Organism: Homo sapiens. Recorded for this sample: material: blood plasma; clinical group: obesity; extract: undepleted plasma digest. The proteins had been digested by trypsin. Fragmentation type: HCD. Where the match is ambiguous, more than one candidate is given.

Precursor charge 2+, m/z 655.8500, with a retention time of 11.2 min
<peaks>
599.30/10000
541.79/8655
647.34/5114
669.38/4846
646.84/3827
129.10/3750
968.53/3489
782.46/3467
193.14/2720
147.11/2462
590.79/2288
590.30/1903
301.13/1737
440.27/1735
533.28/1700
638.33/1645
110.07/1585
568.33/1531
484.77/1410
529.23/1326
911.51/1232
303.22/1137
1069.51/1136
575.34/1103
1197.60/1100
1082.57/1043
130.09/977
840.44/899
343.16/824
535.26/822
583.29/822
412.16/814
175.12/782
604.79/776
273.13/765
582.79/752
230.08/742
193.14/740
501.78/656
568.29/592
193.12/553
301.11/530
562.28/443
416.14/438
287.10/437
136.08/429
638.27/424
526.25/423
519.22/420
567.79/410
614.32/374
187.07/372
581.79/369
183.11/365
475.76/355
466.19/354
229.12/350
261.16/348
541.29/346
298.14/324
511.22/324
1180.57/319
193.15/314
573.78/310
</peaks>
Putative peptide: LN[Deamidated]NGEITQHRK, secure
Share of listed intensity explained: 77%
Taxon: Homo sapiens
Measured neutral mass: 1309.685 Da
Order not fixed by the main ion series: none
Peak annotations: imm H 110.07, y1-H2O 129.10, y1-NH3 130.09, y1 147.11, internal GE 187.07, b2 229.12, internal N[Deamidated]N 230.08, internal N[Deamidated]NG 287.10, internal NGE 301.11, y2 303.22, b3 343.16, internal N[Deamidated]NGE 416.14, y3 440.27, y8-H2O^2+ 475.76, y8^2+ 484.77, b5-H2O 511.22, b5 529.23, y9-NH3^2+ 533.28, y9^2+ 541.79, y4 568.33, b10^2+ 582.79, b10^2+ isotope 583.29, y10-H2O^2+ 590.30, y10-NH3^2+ 590.79, y10^2+ 599.30, parent-H2O^2+ 646.84, parent-NH3^2+ 647.34, y5 669.38, y6 782.46, y7 911.51, y8 968.53, y9 1082.57, y10-NH3 1180.57, y10 1197.60